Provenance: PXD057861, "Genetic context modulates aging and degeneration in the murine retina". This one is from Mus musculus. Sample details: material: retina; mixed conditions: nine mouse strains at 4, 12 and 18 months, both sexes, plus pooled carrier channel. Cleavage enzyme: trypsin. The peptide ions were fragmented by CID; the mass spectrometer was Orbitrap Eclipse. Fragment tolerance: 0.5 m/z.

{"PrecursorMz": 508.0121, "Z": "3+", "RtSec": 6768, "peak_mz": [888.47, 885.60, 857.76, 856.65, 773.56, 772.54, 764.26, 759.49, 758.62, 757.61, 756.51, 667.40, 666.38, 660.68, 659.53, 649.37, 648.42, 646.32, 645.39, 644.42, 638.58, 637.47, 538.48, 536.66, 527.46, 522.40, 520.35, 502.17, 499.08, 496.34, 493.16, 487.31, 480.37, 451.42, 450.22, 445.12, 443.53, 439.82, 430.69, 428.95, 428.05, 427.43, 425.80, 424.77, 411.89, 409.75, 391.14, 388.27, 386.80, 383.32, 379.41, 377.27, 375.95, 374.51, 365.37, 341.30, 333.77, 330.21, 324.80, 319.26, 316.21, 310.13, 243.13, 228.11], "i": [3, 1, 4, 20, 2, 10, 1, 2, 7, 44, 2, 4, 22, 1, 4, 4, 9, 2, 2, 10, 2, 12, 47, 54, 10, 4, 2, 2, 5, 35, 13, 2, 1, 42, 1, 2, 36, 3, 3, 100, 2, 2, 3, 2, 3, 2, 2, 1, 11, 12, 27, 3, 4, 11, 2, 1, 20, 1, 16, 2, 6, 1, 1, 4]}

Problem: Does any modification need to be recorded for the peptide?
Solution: Yes. Modification list: a TMTpro tag on the N-terminus and a TMTpro tag on K8.

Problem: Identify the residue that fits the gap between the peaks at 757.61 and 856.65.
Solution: Measured gap 99.04 versus residue mass 99.07: a match to valine (V).

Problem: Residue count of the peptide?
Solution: Residues: 8.

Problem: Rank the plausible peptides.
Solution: [TMTpro]-LLLLVQSK[TMTpro]
Confidence: high, 99%
Other candidates: n/a

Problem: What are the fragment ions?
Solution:
* 451.42 = y1+
* 538.48 = y2+
* 666.38 = y3+
* 333.77 = y3++
* 383.32 = y4++
* 439.82 = y5++
* 496.34 = y6++
* 644.42 = b3+
* 757.61 = b4+
* 379.41 = b4++
* 856.65 = b5+
* 428.95 = b5++
* 493.16 = b6++
* 536.66 = b7++
* 648.42 = y3-H2O+
* 374.51 = y4-H2O++
* 527.46 = b7-H2O++
* 645.39 = b3+ isotope
* 649.37 = y3-H2O+ isotope
* 667.40 = y3+ isotope
* 758.62 = b4+ isotope
* 857.76 = b5+ isotope

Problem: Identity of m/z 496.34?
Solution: At m/z 496.34: y6++, corresponding to the last 6 residues (LLVQSK), charge 2+.

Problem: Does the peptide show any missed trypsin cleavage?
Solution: Missed cleavages: none.

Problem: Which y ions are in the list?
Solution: y1, y2, y3, y4, y5 and y6.

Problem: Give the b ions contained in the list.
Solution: b3, b4, b5, b6 and b7.